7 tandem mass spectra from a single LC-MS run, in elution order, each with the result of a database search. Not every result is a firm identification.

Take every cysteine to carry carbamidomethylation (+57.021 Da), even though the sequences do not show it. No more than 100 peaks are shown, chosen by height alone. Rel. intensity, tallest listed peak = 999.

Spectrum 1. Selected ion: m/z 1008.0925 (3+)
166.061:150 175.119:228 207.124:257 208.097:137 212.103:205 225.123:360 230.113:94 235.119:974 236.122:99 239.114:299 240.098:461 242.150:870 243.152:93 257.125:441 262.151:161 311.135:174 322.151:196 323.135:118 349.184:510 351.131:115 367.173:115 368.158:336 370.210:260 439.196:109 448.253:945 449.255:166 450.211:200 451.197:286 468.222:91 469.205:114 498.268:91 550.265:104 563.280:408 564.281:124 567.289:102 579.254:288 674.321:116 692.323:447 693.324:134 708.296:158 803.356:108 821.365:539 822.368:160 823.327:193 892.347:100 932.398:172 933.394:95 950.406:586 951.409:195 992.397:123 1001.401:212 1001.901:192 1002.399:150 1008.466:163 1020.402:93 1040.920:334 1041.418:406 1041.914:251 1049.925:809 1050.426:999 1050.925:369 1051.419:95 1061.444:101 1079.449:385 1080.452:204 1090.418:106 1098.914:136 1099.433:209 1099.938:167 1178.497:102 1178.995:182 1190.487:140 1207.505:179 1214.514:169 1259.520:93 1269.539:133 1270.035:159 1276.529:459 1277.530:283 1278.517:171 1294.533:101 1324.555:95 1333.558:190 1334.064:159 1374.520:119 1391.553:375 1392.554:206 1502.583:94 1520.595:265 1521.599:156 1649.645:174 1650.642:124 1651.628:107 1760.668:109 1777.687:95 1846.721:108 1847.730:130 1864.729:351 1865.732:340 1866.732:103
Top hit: IQQQAGTVPHSQEEDS[Phospho]QEEEEDVSSR, near certain
Precursor mass error: +2.8 ppm
Order not shown by the fragments: I1-Q2, A5-V8, P9-D15
Fragment matches: y1 175.119, int(PH-28) 207.124, int(AGT-18) 212.103, b2-17 225.123, int(AGT) 230.113, int(PH) 235.119, int(PH) M+1 236.122, b2 242.150, b2 M+1 243.152, int(QQ) 257.125, y2 262.151, int(PHS) 322.151, y3 349.184, b3 370.210, y4 448.253, y4 M+1 449.255, int(PHSQ) 450.211, b4 498.268, y5 563.280, y5 M+1 564.281, int(PHSQE) 579.254, y6 692.323, y6 M+1 693.324, int(PHSQEE) 708.296, y7-18 803.356, y7 821.365, y7 M+1 822.368, y8-18 932.398, y8-18 M+1 933.394, y8 950.406, y8 M+1 951.409, y17-98^2+ 1001.401, y17-98^2+ M+1 1001.901, y17-98^2+ M+2 1002.399, y18-98^2+ 1049.925, y18-98^2+ M+1 1050.426, y18-98^2+ M+2 1050.925, y18-98^2+ M+3 1051.419, y9-18 1061.444, y9 1079.449, y9 M+1 1080.452, y18^2+ 1098.914, y21-98^2+ 1178.497, y21-98^2+ M+1 1178.995, y10-17 1190.487, y10 1207.505, y11-98 1276.529, y11-98 M+1 1277.530, y11 1374.520, y12-98 1391.553, y12-98 M+1 1392.554, y13-98 1520.595, y13-98 M+1 1521.599, y14-98 1649.645, y14-98 M+1 1650.642, y15-98 1777.687, y16-98 1864.729, y16-98 M+1 1865.732, y16-98 M+2 1866.732

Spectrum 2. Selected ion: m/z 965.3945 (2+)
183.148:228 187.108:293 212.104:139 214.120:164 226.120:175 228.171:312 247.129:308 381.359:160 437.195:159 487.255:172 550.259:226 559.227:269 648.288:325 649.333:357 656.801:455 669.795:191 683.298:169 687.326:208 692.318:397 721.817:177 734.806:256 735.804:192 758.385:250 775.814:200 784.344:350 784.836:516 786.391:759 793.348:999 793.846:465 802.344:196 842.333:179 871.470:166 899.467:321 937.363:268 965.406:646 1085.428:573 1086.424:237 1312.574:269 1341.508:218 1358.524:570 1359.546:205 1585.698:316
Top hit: VKGSNYHLS[Phospho]DNDASDVE, near certain
Precursor mass error: -2.3 ppm
Order not shown by the fragments: V1-K2, G3-Y6, S9-S14, V16-E17
Fragment matches: b2 228.171, y2 247.129, b6 649.333, b12-98^2+ 656.801, b13-98^2+ 692.318, b14-18^2+ 775.814, b14^2+ 784.836, b7 786.391, b15-98^2+ 793.348, b15-98^2+ M+1 793.846, b15^2+ 842.333, b8 899.467, b15-98 1585.698

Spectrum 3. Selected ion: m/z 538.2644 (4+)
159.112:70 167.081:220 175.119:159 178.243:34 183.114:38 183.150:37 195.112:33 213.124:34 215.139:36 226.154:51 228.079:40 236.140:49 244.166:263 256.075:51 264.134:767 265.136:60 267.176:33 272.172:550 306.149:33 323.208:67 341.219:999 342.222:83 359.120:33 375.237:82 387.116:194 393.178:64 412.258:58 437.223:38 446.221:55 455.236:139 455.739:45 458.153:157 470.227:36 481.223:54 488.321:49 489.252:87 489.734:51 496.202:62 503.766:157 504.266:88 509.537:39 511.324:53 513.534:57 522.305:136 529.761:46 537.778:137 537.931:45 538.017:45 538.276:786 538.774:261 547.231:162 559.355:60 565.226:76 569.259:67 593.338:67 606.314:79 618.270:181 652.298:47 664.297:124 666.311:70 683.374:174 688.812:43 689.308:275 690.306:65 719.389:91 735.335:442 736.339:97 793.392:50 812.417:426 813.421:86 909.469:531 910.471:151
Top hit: IMAPPERDM[Oxidation]SPPEGDVAPPK, likely or IM[Oxidation]APPERDMSPPEGDVAPPK, long shot
These differ only in where the modification sits.
Fragment matches for the leading candidate: y2-18 226.154, y2 244.166, y3-18 323.208, y3 341.219, y3 M+1 342.222, y4 412.258, y9^2+ 455.236, y9^2+ M+1 455.739, int(PPEGD) 496.202, y10^2+ 503.766, y10^2+ M+1 504.266, y5 511.324, int(PEGDVA) 569.259, y7 683.374, y8 812.417, y8 M+1 813.421, y9 909.469, y9 M+1 910.471

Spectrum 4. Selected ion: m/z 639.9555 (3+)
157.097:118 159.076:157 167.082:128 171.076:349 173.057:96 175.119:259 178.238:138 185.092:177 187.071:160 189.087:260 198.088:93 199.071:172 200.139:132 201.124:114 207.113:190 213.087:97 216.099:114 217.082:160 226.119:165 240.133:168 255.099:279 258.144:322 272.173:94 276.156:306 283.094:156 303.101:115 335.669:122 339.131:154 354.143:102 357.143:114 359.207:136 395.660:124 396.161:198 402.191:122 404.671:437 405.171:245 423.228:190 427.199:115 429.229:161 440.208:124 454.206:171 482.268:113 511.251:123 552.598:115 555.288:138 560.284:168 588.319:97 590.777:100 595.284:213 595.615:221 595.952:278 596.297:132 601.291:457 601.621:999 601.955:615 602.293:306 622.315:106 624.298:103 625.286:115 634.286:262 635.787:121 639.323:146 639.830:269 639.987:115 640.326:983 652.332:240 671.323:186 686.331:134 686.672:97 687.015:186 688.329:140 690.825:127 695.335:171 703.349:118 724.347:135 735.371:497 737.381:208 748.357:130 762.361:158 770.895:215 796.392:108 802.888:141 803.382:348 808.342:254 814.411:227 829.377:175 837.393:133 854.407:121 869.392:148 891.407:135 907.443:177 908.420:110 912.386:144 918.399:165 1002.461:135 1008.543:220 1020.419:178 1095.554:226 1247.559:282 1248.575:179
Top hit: QSGTAKIS[Phospho]FDDQHFEK, near certain
Precursor mass error: +7.3 ppm
Order not shown by the fragments: Q1-S2, G3-S8, E15-K16
Fragment matches: b2-18 198.088, b2-17 199.071, b2 216.099, y2-18 258.144, y2 276.156, y5-18^2+ 335.669, b4-17 357.143, y6^2+ 402.191, y3 423.228, b8^2+ 427.199, b6-18 555.288, y4 560.284, y10-98^2+ 624.298, parent-17^3+ 634.286, y5-17 671.323, y5 688.329, y14-98^2+ 802.888, y6 803.382, b15-98^2+ 837.393, y7 918.399, y10-98 1247.559

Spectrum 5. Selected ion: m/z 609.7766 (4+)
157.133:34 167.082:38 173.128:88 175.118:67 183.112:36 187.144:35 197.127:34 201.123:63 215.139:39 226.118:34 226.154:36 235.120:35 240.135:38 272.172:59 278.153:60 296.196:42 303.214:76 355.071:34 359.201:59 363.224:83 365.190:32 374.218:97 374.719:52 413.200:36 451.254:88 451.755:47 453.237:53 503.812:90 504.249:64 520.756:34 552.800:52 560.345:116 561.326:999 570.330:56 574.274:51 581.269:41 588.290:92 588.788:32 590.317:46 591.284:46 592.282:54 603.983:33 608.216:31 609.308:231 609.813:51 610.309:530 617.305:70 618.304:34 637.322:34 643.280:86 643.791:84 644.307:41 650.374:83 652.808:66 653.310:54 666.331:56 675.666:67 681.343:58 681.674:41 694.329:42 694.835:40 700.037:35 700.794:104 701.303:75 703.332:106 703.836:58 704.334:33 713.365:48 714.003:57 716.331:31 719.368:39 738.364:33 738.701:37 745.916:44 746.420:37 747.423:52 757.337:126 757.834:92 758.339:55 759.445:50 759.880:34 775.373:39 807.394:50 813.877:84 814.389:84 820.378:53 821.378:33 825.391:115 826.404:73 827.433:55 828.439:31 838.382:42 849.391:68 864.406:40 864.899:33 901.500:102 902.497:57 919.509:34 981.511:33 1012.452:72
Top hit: APHWTSAS[Phospho]LTEAAAHPHSPEMK, toss-up or APHWTS[Phospho]ASLTEAAAHPHSPEMK, long shot or APHWTSASLT[Phospho]EAAAHPHSPEMK, long shot or APHWT[Phospho]SASLTEAAAHPHSPEMK, long shot
These differ only in where the modification sits.
Fragment matches for the leading candidate: y2 278.153, y7^2+ 413.200, y4 504.249, y11^2+ 588.290, y11^2+ M+1 588.788, y5 591.284, y12-18^2+ 643.791, y12^2+ 652.808, y12^2+ M+1 653.310, y13-18^2+ 694.329, y13-18^2+ M+1 694.835, y13^2+ 703.332, y13^2+ M+1 703.836, y13^2+ M+2 704.334, y14^2+ 759.880, y7-18 807.394, b8-98 820.378, b8-98 M+1 821.378, y7 825.391

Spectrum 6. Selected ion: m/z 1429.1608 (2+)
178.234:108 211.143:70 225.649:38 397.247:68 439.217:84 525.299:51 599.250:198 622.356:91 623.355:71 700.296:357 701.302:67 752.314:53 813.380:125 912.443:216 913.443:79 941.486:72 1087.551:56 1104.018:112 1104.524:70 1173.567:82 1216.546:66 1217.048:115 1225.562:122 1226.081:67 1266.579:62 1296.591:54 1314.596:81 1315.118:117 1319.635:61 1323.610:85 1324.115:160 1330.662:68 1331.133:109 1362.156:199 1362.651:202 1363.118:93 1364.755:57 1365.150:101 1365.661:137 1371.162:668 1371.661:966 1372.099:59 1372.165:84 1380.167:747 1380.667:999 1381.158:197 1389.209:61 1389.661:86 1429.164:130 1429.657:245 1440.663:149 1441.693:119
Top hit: LPVSSS[Phospho]TSNLHVDREQDVITCYEK, toss-up or LPVSS[Phospho]STSNLHVDREQDVITCYEK, long shot or LPVS[Phospho]SSTSNLHVDREQDVITCYEK, long shot
These differ only in where the modification sits.
Fragment matches for the leading candidate: b2 211.143, b4 397.247, y3 439.217, y4 599.250, y5 700.296, y5 M+1 701.302, b7 752.314, y6 813.380, y7 912.443, y7 M+1 913.443, y18^2+ 1104.018, y18^2+ M+1 1104.524, y21-98^2+ 1225.562, y10-18 1266.579, b13-98 1319.635, y23-98^2+ 1323.610, y23-98^2+ M+1 1324.115, parent-98^2+ 1380.167, parent-98^2+ M+1 1380.667, parent-98^2+ M+2 1381.158, y11 1440.663

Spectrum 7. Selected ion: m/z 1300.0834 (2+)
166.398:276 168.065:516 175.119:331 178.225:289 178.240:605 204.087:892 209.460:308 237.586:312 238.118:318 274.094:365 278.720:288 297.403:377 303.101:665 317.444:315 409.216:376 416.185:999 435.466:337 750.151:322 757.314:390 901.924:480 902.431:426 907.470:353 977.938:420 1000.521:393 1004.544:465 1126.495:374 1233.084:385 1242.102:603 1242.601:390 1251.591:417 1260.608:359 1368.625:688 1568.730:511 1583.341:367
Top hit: [Acetyl]-MELLST[Phospho]PHSIEINNITCDSFR, toss-up or [Acetyl]-MELLS[Phospho]TPHSIEINNITCDSFR, long shot
These differ only in where the modification sits.
Fragment matches for the leading candidate: y1 175.119, b2 303.101, y3 409.216, b3 416.185, y15^2+ 901.924, y15^2+ M+1 902.431, y9 1126.495, y11 1368.625, y13 1568.730

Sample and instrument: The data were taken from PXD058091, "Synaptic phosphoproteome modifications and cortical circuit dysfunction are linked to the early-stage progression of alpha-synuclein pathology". The sample analysed here came from Mus musculus. Proteins were cut into peptides with trypsin. Setup: Orbitrap Fusion Lumos, HCD.